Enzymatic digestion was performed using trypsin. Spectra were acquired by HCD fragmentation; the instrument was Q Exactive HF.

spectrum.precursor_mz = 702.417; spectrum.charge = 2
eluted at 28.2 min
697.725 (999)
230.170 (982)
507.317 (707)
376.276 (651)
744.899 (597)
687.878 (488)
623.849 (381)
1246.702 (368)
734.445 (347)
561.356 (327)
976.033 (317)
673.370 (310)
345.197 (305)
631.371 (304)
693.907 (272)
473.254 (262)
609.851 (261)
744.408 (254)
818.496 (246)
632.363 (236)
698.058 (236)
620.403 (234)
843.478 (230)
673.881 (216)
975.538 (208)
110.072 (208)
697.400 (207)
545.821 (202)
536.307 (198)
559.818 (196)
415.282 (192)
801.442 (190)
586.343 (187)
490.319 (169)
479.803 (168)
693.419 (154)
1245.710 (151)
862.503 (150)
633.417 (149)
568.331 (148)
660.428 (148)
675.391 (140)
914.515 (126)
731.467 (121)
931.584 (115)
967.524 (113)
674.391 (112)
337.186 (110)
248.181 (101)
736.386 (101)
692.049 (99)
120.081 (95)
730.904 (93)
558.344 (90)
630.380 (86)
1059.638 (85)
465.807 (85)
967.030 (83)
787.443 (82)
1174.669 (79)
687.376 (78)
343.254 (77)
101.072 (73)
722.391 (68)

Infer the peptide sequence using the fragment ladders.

For the precursor at m/z 702.417 in charge state 2+, the neutral mass is 1402.819 Da.

y ladder from the C-terminus, baseline water + proton = 19.018:
y1 376.276: +357.258 = K(+229.16)
y2 490.319: +114.043 = N
y3 561.356: +71.037 = A
y4 660.428: +99.072 = V
y5 731.467: +71.039 = A
y6 818.496: +87.029 = S
y7 931.584: +113.088 = L/I
y8 1059.638: +128.054 = Q
End of the y ladder to MH+: 344.19 = D with the terminal +229.16

b-ion series, N-terminus onward, starting at 1.007 (a proton):
b1 345.197: +344.190 = D with the terminal +229.16
b2 473.254: +128.057 = Q
b3 586.343: +113.089 = L/I
b4 673.370: +87.027 = S
b5 744.408: +71.038 = A
b6 843.478: +99.070 = V
b7 914.515: +71.037 = A
The gap from the last b ion to the whole peptide (MH+, less water) is 471.30, which corresponds to a mass that would fit K(+229.16) + N

The peptide matched here is [TMT6plex]-DQLSAVANK[TMT6plex]; its mass is calculated as 1402.819 Da. The masses do not tell L from I, so that choice is not read from the ladders.

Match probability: 99%
Marked peaks:
230.170 cleaved tag
376.276 y1+
561.356 y3+
673.370 b4+
345.197 b1+
693.907 p-NH3++
473.254 b2+
744.408 b5+
818.496 y6+
843.478 b6+
586.343 b3+
490.319 y2+
693.419 p-H2O++
568.331 b3-H2O+
660.428 y4+
914.515 b7+
731.467 y5+
931.584 y7+
558.344 a3+
1059.638 y8+
101.072 Imm-Q